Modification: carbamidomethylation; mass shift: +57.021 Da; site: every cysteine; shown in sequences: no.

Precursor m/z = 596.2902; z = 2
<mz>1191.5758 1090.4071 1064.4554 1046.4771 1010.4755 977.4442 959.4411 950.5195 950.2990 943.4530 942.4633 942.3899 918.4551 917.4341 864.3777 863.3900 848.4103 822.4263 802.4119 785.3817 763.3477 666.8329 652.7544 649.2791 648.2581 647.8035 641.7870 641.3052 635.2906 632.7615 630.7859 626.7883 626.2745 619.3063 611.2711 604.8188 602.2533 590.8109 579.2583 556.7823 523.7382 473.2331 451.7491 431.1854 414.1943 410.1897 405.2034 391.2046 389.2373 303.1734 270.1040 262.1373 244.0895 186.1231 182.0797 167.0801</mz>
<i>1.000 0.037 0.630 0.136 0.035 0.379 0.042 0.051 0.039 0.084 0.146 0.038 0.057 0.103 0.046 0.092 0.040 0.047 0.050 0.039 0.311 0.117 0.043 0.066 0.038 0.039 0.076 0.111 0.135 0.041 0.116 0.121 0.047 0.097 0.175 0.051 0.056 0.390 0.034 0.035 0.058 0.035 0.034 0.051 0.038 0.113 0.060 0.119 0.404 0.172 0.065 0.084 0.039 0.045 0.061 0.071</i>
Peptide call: TIEENSEELK (0.90)
Formula: C49H82N12O22
Measured neutral mass: 1190.566 Da
Marked peaks: y3 (389.2373), b4 (473.2331), y7 (848.4103), y8-H2O (959.4411), y8 (977.4442), precursor (1191.5758)

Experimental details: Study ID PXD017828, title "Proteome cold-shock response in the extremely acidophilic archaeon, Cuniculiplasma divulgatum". Species of origin: Cuniculiplasma divulgatum. Sample details: strain: S5 (JCM 30642T); material: cells; medium: modified DSMZ medium 88. Proteolysis: trypsin.